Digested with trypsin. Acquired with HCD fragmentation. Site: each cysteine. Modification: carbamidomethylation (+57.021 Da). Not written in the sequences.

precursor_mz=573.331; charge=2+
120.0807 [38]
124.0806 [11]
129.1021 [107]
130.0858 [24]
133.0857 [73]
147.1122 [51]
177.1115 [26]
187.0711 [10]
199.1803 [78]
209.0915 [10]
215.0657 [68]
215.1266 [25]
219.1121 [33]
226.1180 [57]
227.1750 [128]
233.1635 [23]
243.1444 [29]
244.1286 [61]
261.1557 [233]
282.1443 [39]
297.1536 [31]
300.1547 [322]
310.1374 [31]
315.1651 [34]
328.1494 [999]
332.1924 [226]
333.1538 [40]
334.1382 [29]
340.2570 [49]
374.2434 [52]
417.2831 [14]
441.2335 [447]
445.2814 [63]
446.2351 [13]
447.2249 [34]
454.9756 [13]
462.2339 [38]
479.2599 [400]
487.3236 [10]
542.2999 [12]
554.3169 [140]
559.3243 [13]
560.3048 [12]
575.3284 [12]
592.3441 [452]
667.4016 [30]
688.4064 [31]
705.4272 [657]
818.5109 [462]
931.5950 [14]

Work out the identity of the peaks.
{"147.11": "y1 +K", "261.16": "y2 +N", "332.19": "y3 +A", "479.26": "y4 +F", "592.34": "y5 +L", "705.43": "y6 +L", "818.51": "y7 +L", "328.15": "b3 +[Acetyl]-DAV", "441.23": "b4 +L", "554.32": "b5 +L", "667.40": "b6 +L", "129.10": "y1-H2O", "130.09": "y1-NH3", "243.14": "y2-H2O", "244.13": "y2-NH3", "315.17": "y3-NH3", "462.23": "y4-NH3", "688.41": "y6-NH3", "310.14": "b3-H2O", "300.15": "a3", "199.18": "int(LL-CO)", "219.11": "int(FA)", "227.18": "int(LL)", "333.15": "int(FAN)", "340.26": "int(LLL)", "374.24": "int(LLF)", "445.28": "int(LLFA)", "446.24": "int(LFAN)", "487.32": "int(LLLF)", "120.08": "F immonium"}

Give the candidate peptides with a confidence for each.
[Acetyl]-DAVLLLFANK, 0.99